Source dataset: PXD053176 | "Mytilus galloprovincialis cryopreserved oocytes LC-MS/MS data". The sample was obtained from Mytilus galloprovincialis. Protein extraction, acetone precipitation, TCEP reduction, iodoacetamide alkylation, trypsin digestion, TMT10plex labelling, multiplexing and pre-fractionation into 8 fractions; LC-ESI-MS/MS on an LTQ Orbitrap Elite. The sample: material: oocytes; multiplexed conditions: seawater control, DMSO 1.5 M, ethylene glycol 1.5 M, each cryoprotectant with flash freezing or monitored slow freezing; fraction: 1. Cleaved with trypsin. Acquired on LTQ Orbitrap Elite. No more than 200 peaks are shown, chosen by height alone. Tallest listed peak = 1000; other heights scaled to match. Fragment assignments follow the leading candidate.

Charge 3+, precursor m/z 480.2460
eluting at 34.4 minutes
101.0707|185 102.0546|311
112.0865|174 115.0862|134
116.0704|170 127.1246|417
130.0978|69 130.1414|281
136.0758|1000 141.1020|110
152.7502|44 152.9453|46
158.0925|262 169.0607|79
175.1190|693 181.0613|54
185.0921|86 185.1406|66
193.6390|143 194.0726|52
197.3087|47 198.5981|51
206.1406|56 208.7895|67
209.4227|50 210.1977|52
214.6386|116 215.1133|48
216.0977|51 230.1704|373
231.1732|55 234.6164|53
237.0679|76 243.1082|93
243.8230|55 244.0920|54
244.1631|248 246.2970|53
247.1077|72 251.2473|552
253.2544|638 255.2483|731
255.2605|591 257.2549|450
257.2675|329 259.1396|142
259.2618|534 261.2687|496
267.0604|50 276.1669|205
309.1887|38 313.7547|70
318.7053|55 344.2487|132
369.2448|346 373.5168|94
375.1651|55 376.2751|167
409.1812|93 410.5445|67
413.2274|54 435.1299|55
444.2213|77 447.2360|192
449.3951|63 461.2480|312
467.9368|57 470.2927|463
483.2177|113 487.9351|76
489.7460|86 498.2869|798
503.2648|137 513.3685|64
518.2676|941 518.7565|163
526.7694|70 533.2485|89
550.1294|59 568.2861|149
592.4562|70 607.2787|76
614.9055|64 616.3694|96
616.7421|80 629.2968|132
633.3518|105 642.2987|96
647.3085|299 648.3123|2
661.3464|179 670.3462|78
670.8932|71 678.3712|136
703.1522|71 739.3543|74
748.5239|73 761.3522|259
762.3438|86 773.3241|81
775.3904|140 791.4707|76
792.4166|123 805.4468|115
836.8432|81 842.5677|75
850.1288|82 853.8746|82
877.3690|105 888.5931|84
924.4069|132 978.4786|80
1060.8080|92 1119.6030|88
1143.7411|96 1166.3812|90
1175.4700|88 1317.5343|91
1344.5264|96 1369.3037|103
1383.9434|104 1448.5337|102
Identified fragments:
immonium Q 101.07
immonium E 102.05
immonium R-NH3 112.09
tag reporter 127.12
tag reporter 130.14
immonium Y 136.08
y1-NH3 158.09
y1 175.12
b1²⁺ 193.64
intact tag 230.17
intact tag+i 231.17
int. GGQ 243.11
int. EGG 244.09
y2-NH3 259.14
y2 276.17
y4-NH3 444.22
y4 461.25
b6²⁺ 489.75
b2-NH3 498.29
y5 518.27
y6-H2O 629.30
y6 647.31
y6+i 648.31
b3-NH3 661.35
b3 678.37
y7 761.35
b4-NH3 775.39
b4 792.42
y8 924.41
b6 978.48
Candidates, best first:
- (tmt)-REYNEGGQTR, 0.99
Calculated monoisotopic mass: 1437.7163 Da
Precursor mass error: -0.1 ppm
Bonds covered: 8 of 9
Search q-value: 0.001
Order taken from the database: G7-Q8